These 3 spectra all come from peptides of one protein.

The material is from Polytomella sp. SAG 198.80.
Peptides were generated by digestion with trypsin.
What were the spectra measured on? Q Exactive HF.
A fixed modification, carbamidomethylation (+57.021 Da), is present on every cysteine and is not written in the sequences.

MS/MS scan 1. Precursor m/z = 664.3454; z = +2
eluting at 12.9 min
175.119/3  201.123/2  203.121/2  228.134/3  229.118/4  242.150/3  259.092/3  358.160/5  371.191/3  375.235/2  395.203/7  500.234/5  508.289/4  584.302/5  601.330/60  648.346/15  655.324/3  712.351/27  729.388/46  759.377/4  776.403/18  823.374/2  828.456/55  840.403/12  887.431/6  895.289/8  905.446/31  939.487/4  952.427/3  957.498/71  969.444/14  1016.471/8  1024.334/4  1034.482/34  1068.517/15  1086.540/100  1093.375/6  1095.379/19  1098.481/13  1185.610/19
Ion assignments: 175.119 = y(1), 375.235 = y(3), 601.330 = y(5), 729.388 = y(6), 828.456 = y(7), 957.498 = y(8), 1086.540 = y(9), 1185.610 = y(10), 242.150 = b(3), 371.191 = b(4), 500.234 = b(5), 584.302 = y(5)-NH3, 939.487 = y(8)-H2O, 201.123 = int(TV), 229.118 = int(VE), 259.092 = int(EE), 358.160 = int(VEE)
Interpretation: AAVEEVQPETVR (confident)
Apparently also in the isolation window: AGVEEQGM[Oxidation]IGYR (2+), giving 228.134 = b(3), 395.203 = y(3), 508.289 = y(4), 655.324 = y(5), 840.403 = y(7), 969.444 = y(8), 1098.481 = y(9)

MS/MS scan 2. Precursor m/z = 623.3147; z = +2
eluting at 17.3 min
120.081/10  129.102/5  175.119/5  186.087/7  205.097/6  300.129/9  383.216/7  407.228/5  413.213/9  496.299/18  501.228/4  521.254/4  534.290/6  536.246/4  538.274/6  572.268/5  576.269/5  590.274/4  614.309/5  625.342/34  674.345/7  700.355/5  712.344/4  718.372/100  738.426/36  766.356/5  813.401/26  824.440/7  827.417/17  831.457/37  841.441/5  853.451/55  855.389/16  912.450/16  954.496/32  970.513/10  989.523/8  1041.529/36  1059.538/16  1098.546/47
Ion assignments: 175.119 = y(1), 383.216 = y(3), 496.299 = y(4), 625.342 = y(5), 738.426 = y(6), 853.451 = y(7), 954.496 = y(8), 1041.529 = y(9), 1098.546 = y(10), 205.097 = b(2), 614.309 = prec-H2O++, 120.081 = immonium F
Interpretation: FGSTDLELHAR (confident)

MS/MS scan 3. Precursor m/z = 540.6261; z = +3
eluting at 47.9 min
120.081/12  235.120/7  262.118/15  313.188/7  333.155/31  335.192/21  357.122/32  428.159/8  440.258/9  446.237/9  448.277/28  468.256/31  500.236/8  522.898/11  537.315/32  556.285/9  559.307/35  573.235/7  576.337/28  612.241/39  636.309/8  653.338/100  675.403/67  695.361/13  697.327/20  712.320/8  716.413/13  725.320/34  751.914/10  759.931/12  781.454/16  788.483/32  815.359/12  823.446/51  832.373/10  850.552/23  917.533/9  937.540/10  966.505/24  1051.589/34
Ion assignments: 335.192 = y(3), 448.277 = y(4), 576.337 = y(5), 675.403 = y(6), 788.483 = y(7), 917.533 = y(8), 262.118 = b(2), 333.155 = b(3), 446.237 = b(4), 832.373 = b(7), 559.307 = y(5)-NH3, 556.285 = b(5)-H2O, 815.359 = b(7)-NH3, 313.188 = int(AIQ), 500.236 = int(IQEE), 120.081 = immonium F
Interpretation: FNAIQEELVQLSTK (confident)

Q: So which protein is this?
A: oligopeptidase A (PPAR00522_LOCUS4570, A0A7S0UST3, Polytomella parva).

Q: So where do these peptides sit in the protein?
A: AAVEEVQPETVR (169-180), FNAIQEELVQLSTK (237-250), FGSTDLELHAR (652-662).

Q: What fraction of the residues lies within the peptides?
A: 37 of 800 residues, which is 5%.